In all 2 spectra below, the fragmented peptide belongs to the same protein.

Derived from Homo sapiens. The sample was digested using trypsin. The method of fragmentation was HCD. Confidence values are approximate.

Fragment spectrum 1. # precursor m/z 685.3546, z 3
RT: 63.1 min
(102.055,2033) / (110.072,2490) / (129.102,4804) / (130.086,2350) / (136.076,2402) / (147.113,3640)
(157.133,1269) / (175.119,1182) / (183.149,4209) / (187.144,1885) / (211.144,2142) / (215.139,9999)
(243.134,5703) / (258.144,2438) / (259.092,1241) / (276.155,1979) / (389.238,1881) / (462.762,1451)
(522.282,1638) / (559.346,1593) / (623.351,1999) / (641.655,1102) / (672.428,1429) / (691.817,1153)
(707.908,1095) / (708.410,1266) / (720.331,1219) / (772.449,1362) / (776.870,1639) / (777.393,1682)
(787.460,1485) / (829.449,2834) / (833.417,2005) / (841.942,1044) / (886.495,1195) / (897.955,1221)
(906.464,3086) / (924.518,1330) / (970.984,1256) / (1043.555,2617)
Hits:
#1 LEEEMKQLEHDIGIIEK - 99%
Ion assignments:
  102.055 imm(E)
  110.072 imm(H)
  129.102 y(1)-H2O
  130.086 y(1)-NH3
  147.113 y(1)
  215.139 a(2)
  243.134 b(2)
  258.144 y(2)-H2O
  259.092 int(EE)
  276.155 y(2)
  389.238 y(3)
  462.762 y(8)^2+
  559.346 y(5)
  672.428 y(6)
  691.817 b(11)^2+
  776.870 b(13)^2+
  787.460 y(7)
  833.417 b(14)^2+
  841.942 y(14)^2+
  897.955 y(15)-NH3^2+
  906.464 y(15)^2+
  924.518 y(8)
  970.984 y(16)^2+

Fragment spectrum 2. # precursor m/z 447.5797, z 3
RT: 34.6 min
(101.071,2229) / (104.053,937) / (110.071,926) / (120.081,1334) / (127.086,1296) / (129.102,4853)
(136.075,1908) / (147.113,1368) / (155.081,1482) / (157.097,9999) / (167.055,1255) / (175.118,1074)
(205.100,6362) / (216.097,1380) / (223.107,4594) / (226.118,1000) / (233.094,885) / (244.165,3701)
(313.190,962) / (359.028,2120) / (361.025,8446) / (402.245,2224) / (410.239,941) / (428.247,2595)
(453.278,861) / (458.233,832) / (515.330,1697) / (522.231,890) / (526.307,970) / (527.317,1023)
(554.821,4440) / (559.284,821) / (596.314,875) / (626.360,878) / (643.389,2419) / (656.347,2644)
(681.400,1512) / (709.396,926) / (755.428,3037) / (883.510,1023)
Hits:
#1 TMGPAKVEVPSPK - 99%
Ion assignments:
  104.053 imm(M)
  127.086 int(GP-CO)
  129.102 y(1)-H2O
  147.113 y(1)
  155.081 int(GP)
  157.097 y(3)-H2O^2+
  205.100 a(2)
  226.118 int(GPA)
  233.094 b(2)
  244.165 y(2)
  313.190 y(3)-H2O
  410.239 y(4)-H2O
  428.247 y(4)
  526.307 y(10)^2+
  527.317 y(5)
  554.821 y(11)^2+
  755.428 y(7)

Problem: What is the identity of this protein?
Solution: Enkurin (ENKUR, Q8TC29).

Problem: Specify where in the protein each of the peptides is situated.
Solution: TMGPAKVEVPSPK (48-60), LEEEMKQLEHDIGIIEK (230-246).

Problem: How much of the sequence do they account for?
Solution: In residues: 30 of 256, or 12%.